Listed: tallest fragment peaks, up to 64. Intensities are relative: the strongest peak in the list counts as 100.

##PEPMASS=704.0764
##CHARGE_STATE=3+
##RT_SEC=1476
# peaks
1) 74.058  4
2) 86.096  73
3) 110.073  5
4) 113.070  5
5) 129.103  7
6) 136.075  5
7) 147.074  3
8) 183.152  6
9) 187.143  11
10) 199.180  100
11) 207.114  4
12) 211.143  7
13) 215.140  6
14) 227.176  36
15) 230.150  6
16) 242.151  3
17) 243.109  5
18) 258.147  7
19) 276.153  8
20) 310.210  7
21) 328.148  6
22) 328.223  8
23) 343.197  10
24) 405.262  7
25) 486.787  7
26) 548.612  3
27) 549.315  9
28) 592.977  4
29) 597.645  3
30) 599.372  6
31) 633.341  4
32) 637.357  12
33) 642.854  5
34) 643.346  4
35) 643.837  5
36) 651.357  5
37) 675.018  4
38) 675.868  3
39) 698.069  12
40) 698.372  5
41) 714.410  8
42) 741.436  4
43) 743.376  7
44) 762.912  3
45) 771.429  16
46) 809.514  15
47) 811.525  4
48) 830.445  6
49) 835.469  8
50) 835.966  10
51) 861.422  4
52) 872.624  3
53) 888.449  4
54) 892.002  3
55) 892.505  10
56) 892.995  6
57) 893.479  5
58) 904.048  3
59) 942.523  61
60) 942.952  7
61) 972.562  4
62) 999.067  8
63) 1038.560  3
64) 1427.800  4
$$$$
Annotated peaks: y2 +EK = 276.153; y5 +PLI = 599.372; y7 +PL = 809.514; y7(2+) = 405.262; y8 +Y = 972.562; y8(2+) = 486.787; y12 = 1427.800; y12(2+) = 714.410; y13(2+) +N = 771.429; y14(2+) +Q = 835.469; y15(2+) +L = 892.002; y16(2+) +T = 942.523; y17(2+) +I = 999.067; b2 +LI = 227.176; b3 +T = 328.223; b11(2+) = 651.357; y1-H2O = 129.103; y2-H2O = 258.147; y13-NH3(2+) = 762.912; b3-H2O = 310.210; b11-NH3(2+) = 642.854; a2 = 199.180; parent-H2O(3+) = 698.069; internal IT-CO = 187.143; internal PL = 211.143; internal IT = 215.140; internal TK = 230.150; internal LQ = 242.151; internal QN = 243.109; internal PET = 328.148; internal TLQ = 343.197; immonium T = 74.058; immonium L/I = 86.096; immonium Y = 136.075; y14(2+) 13C = 835.966
Sequence: LITLQNPETKYPLPLIEK [99%]
Calculated mass: 2109.2085 Da; Error: -0.6 ppm; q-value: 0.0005; Protein match: NADH-cytochrome b5 reductase (CYB5R2, F7DV24); Taxon: Equus caballus; Observed mass: 2109.207 Da; Order not fixed by the main ion series: P7-K10, P12-L13, P14-I16, E17-K18

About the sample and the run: The material is from Equus caballus. The digesting enzyme was trypsin. Fragmented by CID.